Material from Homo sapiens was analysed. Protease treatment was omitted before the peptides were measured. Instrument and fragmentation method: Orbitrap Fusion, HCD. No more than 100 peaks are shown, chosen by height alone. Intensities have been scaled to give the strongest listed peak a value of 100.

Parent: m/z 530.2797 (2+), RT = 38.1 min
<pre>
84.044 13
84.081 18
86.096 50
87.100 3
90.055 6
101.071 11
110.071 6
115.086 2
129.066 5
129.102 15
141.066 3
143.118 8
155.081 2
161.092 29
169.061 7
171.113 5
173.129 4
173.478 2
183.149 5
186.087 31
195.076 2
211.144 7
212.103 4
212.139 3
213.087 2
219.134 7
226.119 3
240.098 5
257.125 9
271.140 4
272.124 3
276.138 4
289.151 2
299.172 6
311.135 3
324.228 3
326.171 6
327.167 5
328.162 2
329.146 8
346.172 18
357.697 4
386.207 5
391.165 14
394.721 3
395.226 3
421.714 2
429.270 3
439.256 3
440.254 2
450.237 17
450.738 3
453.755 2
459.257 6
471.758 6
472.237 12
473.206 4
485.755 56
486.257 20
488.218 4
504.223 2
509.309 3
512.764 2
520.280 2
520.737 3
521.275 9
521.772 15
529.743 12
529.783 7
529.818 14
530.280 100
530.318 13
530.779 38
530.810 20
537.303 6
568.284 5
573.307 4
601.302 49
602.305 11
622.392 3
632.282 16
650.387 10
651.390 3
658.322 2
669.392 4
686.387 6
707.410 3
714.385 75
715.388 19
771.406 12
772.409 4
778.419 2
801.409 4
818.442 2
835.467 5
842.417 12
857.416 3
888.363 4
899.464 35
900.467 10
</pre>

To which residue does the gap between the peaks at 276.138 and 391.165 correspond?
The gap comes to 115.027. The residue that fits is aspartate (D), residue mass 115.027.

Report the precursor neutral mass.
It comes to 1058.545 Da, via (m/z − 1.00728) × 2.

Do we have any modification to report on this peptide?
Yes. Modification list: oxidation on M2.

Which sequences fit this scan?
KM(ox)DPLIGQAA - 99%

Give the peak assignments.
[(84.04, "Imm-Q-NH3"), (84.08, "Imm-K-NH3"), (86.10, "Imm-L/I"), (87.10, "Imm-L/I M+1"), (90.06, "y1"), (101.07, "Imm-Q"), (143.12, "IG-CO internal"), (161.09, "y2"), (171.11, "IG internal"), (183.15, "PL-CO internal"), (186.09, "GQ internal"), (211.14, "PL internal"), (212.14, "b2-CH4SO"), (213.09, "DP internal"), (257.13, "GQA internal"), (271.14, "y3-H2O"), (272.12, "y3-NH3"), (276.14, "b2"), (289.15, "y3"), (299.17, "IGQ internal"), (324.23, "PLI internal"), (326.17, "DPL internal"), (327.17, "b3-CH4SO"), (328.16, "y4-H2O"), (329.15, "y4-NH3"), (346.17, "y4"), (357.70, "b6(2+)"), (386.21, "b7(2+)"), (391.17, "b3"), (439.26, "DPLI internal"), (450.24, "b8(2+)"), (450.74, "b8(2+) M+1"), (459.26, "y5"), (473.21, "M(ox)DPL internal"), (485.76, "b9(2+)"), (486.26, "b9(2+) M+1"), (488.22, "b4"), (509.31, "PLIGQ internal"), (521.28, "prec-H2O(2+)"), (530.28, "prec(2+)"), (530.78, "prec(2+) M+1"), (537.30, "b5-CH4SO"), (573.31, "a5"), (601.30, "b5"), (602.31, "b5 M+1"), (650.39, "b6-CH4SO"), (651.39, "b6-CH4SO M+1"), (669.39, "y7"), (686.39, "a6"), (707.41, "b7-CH4SO"), (714.39, "b6"), (715.39, "b6 M+1"), (771.41, "b7"), (772.41, "b7 M+1"), (835.47, "b8-CH4SO"), (899.46, "b8"), (900.47, "b8 M+1")]

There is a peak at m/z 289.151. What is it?
That's y3 at m/z 289.151, in other words the last 3 residues (QAA), charge 1+.

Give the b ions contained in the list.
b2, b3, b4, b5, b6, b7, b8 and b9.